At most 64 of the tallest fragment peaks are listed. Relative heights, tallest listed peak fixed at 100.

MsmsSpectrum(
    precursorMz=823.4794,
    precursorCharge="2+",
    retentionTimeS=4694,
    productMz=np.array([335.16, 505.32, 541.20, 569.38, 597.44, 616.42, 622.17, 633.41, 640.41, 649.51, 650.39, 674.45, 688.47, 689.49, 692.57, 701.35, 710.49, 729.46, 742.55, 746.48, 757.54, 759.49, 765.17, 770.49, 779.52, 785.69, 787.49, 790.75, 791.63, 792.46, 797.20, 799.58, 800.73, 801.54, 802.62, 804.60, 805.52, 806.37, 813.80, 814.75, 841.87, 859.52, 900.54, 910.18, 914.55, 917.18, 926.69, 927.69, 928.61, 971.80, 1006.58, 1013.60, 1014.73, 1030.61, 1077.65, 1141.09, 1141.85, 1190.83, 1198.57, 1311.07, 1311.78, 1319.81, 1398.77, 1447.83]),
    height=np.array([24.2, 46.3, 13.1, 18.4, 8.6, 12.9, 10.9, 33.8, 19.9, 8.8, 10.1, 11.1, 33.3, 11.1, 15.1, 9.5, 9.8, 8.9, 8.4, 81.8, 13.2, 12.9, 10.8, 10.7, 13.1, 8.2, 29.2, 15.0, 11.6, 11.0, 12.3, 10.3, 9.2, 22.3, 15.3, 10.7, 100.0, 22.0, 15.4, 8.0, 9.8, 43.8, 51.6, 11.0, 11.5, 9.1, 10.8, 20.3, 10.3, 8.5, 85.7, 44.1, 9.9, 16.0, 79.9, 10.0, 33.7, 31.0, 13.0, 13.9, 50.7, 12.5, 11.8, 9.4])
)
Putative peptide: VVGAEIAFLIQGLSTK (confidence 99%)
Modified residues: none | Molecular formula: C76H128N18O22 | Calculated monoisotopic mass: 1644.9451 Da | Mass error: -0.5 ppm | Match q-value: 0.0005 | Measured neutral mass: 1644.944 Da | Residues whose order the peaks leave open: G3-A4, T15-K16
Fragment ions: 335.16: y3, 505.32: y5, 633.41: y6, 746.48: y7, 859.52: y8, 1006.58: y9, 1077.65: y10, 1190.83: y11, 1319.81: y12, 1447.83: y14, 569.38: b6, 640.41: b7, 787.49: b8, 900.54: b9, 1013.60: b10, 1141.85: b11, 1198.57: b12, 1311.78: b13, 1398.77: b14, 729.46: y7-NH3, 759.49: a8, 1014.73: b10 isotope

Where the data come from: Digested with trypsin. Note that the data were acquired on LTQ Orbitrap Velos with CID fragmentation. Low-resolution MS/MS; allow 0.5 m/z on fragment masses.